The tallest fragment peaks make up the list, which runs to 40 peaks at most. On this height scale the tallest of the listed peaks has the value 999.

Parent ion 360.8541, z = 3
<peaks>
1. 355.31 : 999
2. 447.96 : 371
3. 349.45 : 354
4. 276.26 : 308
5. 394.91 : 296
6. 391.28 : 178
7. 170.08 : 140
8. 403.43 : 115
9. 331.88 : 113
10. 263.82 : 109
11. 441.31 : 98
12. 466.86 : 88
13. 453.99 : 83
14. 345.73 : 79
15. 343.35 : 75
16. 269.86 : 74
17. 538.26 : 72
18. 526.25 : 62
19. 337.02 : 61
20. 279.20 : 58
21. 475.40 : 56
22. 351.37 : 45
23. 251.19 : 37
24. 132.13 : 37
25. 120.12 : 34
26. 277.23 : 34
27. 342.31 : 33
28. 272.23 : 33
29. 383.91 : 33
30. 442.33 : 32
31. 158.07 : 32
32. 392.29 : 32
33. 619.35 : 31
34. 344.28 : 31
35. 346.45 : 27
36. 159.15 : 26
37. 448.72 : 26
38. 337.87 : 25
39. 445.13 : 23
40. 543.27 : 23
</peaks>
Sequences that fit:
1) WKIDFDTR: very high
PTMs: none; Theoretical neutral mass: 1079.5400 Da; Cleavages seen: 6 of 7; Neutral mass: 1079.540 Da; Order taken from the database: I3-D4
Fragment assignments: imm. F at 120.12, y4^2 at 269.86, b4^2 at 272.23, y2 at 276.26, b5^2 at 345.73, precursor-H2O^3 at 355.31, y6^2 at 383.91, y3 at 391.28, y3 iso1 at 392.29, b6^2 at 403.43, y7^2 at 447.96, b7^2 at 453.99, y4 at 538.26, b4 at 543.27

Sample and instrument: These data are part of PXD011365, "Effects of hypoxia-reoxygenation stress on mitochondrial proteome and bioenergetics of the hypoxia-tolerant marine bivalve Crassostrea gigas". Sample origin: Magallana gigas. The protein sample was treated with trypsin for digestion. Fragments were measured at unit resolution, so match them within 0.5 m/z.